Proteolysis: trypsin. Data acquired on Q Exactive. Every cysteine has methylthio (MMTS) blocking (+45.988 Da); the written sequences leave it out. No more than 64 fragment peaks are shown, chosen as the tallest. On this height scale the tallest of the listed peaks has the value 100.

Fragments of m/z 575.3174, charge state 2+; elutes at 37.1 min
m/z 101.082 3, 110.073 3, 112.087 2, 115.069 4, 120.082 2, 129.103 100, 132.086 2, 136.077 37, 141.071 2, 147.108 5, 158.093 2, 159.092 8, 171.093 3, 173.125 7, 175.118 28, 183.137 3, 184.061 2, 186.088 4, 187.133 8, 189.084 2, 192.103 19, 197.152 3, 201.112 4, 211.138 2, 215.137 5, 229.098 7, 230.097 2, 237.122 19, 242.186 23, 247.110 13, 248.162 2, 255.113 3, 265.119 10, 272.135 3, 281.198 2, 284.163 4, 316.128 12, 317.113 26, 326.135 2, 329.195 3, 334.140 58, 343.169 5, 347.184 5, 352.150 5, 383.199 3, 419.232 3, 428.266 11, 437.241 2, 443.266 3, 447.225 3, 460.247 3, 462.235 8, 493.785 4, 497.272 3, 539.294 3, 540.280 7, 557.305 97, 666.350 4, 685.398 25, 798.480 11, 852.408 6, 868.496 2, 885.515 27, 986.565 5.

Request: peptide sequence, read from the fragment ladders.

In neutral form, the 2+ precursor at m/z 575.3174 has a mass of 1148.620 Da.

For the y series, read from the C-terminus and start from water plus a proton (19.018):
y1 175.118: +156.100 = R
y(n) 460.247: +285.129 = a gap consistent with E + R, or V + W
y(n) 557.305: +97.058 = P
y(n) 685.398: +128.093 = K
y(n) 798.480: +113.082 = L/I
y(n) 885.515: +87.035 = S
y(n) 986.565: +101.050 = T
The whole peptide (MH+) lies 163.06 above the last y ion, matching Y

Reading the b ions from the N-terminus, with a proton (1.007) as the start:
b2 265.119: +264.112 = a gap consistent with T + Y
b3 352.150: +87.031 = S

Putting the steps together: YTSLKP[gap 285.129]R. This is not a full sequence. L stands for leucine or isoleucine, which have the same mass.

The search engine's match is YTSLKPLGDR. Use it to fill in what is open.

LGD accounts for the 285.129 gap (calc. 285.132).
Whole peptide: calculated 1148.619 Da, measured 1148.620.

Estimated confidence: high
Fragment annotation:
175.118	y1+
460.247	y4+
557.305	y5+
685.398	y6+
798.480	y7+
885.515	y8+
443.266	y8++
986.565	y9+
493.785	y9++
265.119	b2+
352.150	b3+
158.093	y1-NH3+
272.135	y2-H2O+
539.294	y5-H2O+
540.280	y5-NH3+
868.496	y8-NH3+
247.110	b2-H2O+
334.140	b3-H2O+
447.225	b4-H2O+
237.122	a2+
242.186	internal LK
112.087	imm. R-NH3
136.077	imm. Y